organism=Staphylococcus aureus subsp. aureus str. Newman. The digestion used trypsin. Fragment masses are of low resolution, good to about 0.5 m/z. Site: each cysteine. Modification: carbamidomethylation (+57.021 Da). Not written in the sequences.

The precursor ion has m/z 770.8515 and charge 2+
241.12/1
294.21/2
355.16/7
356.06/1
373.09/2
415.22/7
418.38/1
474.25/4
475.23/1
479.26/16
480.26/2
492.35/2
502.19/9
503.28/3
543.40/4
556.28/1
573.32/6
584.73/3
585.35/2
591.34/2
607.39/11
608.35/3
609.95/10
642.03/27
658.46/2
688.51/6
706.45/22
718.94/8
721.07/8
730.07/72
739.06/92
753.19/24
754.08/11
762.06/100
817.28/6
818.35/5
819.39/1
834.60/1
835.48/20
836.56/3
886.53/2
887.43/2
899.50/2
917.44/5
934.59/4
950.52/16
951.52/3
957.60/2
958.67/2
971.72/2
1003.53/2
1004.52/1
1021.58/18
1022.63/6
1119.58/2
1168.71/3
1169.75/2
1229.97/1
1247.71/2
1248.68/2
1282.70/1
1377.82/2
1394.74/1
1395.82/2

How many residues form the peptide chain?
It contains 13 residues.

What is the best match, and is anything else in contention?
EENFADEVKGQM(+15.99)K
Certainty: confident, 99%

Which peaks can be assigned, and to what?
b2-H2O	241.12
y2	294.21
b3-H2O	355.16
b3-H2O 13C	356.06
b3	373.09
y4	479.26
y4 13C	480.26
b4-H2O	502.19
b5-H2O	573.32
b5	591.34
y5	607.39
y5 13C	608.35
y11++	642.03
y6	706.45
precursor-H2O++	762.06
b7-H2O	817.28
y7	835.48
y7 13C	836.56
b8-NH3	917.44
b8	934.59
y8	950.52
y8 13C	951.52
y9	1021.58
y9 13C	1022.63
b10	1119.58
y10	1168.71
y10 13C	1169.75

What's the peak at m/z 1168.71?
The signal at m/z 1168.71 corresponds to y10, namely the last 10 residues (FADEVKGQMK), charge 1+.

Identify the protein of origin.
Elongation factor Ts (tsf, A6QGF7), residues 281 to 293.